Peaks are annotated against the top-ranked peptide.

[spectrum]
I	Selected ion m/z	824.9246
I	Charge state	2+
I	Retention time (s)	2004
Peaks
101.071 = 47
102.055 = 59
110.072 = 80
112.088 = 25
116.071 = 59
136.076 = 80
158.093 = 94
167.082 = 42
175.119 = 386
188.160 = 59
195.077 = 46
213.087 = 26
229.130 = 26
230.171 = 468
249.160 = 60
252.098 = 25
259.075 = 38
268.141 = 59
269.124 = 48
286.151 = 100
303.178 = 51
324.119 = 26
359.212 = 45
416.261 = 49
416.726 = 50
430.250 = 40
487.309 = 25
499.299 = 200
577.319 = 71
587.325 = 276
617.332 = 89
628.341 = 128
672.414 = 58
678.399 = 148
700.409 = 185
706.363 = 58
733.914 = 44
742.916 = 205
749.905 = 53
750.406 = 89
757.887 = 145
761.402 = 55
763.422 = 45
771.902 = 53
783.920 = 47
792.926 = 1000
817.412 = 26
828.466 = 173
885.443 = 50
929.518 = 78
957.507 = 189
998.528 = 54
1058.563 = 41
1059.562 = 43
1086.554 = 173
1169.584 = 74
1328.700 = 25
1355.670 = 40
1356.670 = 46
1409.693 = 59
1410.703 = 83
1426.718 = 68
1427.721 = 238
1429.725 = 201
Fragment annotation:
175.12,y1+
303.18,y2+
416.26,y3+
359.21,b1+
587.33,b2+
700.41,b3+
828.47,b4+
957.51,b5+
1086.55,b6+
158.09,y1-NH3+
286.15,y2-NH3+
499.30,y4-CH4SO+
628.34,y5-CH4SO+
885.44,y7-CH4SO+
998.53,y8-CH4SO+
1169.58,b7-CH4SO+
672.41,a3+
929.52,a5+
1058.56,a6+
792.93,prec-CH4SO++
101.07,Q immonium
102.06,E immonium
112.09,R-NH3 immonium
230.17,tag ion
1059.56,a6+ iso1
Rank 1: [TMT6plex]-EK[Succinyl]LQEEM[Oxidation]LQR (fairly high)
Monoisotopic mass: 1647.8341 Da | Precursor mass error: +0.3 ppm | Explained intensity: 60% | Bond coverage: 9 of 9 | Species: Mus musculus | Measured neutral mass: 1647.835 Da | Order taken from the database: none

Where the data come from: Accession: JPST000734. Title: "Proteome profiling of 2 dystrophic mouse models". Origin (species): Mus musculus. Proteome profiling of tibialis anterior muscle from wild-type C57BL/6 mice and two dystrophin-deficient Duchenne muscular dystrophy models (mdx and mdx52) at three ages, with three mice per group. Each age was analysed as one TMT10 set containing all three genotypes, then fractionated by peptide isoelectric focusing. The sample: strain: C57BL/6 background; material: tibialis anterior muscle; health: mixed: healthy and Duchenne muscular dystrophy models; multiplexed genotypes: wild type, mdx, mdx52 (3 mice each); fraction: IEF fraction 22. Digestion protease: trypsin. The spectra come from Q Exactive, and fragmentation was by HCD.